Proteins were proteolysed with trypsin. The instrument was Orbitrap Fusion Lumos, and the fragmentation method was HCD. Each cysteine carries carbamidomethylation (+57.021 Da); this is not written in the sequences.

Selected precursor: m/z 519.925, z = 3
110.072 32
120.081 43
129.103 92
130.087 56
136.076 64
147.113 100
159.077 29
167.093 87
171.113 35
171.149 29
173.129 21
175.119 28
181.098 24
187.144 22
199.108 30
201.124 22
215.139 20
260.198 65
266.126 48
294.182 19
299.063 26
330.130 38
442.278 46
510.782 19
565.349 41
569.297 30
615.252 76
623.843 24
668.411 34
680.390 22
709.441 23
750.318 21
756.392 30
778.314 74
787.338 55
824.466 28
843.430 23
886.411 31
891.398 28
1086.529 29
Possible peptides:
1) TGEAISLVCVDEHK: 90%
Modifications: only the fixed ones; Formula: C65H108N18O24S; Residues whose order the peaks leave open: T1-G2, E3-I5, S6-L7, C9-H13
Peak annotations: y1 = 147.113; y1-H2O = 129.103; y1-NH3 = 130.087; y6 = 787.338; Imm-H = 110.072; y7 = 886.411; y9 = 1086.529; b2 = 159.077